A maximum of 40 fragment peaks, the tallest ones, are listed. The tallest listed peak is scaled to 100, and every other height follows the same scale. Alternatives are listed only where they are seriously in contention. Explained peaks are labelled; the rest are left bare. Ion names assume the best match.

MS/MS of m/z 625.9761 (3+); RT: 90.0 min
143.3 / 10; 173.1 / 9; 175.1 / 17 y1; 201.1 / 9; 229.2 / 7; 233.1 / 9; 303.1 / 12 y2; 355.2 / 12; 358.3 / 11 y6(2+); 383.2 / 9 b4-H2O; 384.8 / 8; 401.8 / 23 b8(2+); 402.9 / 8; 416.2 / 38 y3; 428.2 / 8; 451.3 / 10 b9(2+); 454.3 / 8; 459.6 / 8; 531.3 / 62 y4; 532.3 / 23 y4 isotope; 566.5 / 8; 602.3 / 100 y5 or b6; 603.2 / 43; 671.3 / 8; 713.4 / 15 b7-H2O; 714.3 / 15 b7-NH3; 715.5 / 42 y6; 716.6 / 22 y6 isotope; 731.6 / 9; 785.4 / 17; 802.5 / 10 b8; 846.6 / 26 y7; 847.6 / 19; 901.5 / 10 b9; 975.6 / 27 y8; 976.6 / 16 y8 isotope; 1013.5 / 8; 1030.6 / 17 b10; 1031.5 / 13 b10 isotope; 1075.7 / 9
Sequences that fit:
#1 ETGISNEAVEMLADLQR: near certain, 99%
Modified residues: none | Molecular formula: C77H130N22O30S | Monoisotopic mass: 1874.9044 Da | Mass error: +1.1 ppm | Matched intensity: 71% | Backbone bonds with an ion: 8 of 16 | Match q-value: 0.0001 | Order taken from the database: E1-A8, L12-A13

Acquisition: Material from Methylorubrum extorquens PA1 was analysed. Experimental condition: strain: PA1; material: bacterial cells. Enzyme used for proteolysis: trypsin. Note that the data were acquired on Orbitrap Fusion with HCD fragmentation. Expect fragment mass errors of up to 0.5 m/z.